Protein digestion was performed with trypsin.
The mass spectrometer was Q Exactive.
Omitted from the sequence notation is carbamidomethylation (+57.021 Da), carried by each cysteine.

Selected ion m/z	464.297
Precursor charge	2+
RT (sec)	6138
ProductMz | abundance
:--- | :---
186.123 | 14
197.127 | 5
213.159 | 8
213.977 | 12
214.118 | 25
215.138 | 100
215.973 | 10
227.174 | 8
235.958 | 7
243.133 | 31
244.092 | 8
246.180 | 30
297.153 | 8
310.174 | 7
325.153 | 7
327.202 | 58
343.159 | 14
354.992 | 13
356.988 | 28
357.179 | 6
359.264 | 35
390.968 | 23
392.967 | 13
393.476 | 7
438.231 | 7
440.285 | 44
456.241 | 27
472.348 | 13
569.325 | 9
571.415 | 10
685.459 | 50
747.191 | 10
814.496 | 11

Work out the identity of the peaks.
m/z 246.180: y2 +VK
m/z 359.264: y3 +L
m/z 472.348: y4 +L
m/z 571.415: y5 +V
m/z 685.459: y6 +N
m/z 814.496: y7 +E
m/z 243.133: b2 +LE
m/z 357.179: b3 +N
m/z 456.241: b4 +V
m/z 569.325: b5 +L
m/z 438.231: b4-H2O
m/z 215.138: a2
m/z 186.123: int NV-CO
m/z 213.159: int VL
m/z 214.118: int NV
m/z 227.174: int LL
m/z 244.092: int EN
m/z 327.202: int NVL
m/z 343.159: int ENV
m/z 440.285: int NVLL

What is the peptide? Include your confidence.
LENVLLVK
Probability correct: 99%

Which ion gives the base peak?
The signal at m/z 215.138 corresponds to a2, namely the first 2 residues (LE), charge 1+, minus CO.

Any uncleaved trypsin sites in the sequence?
None present.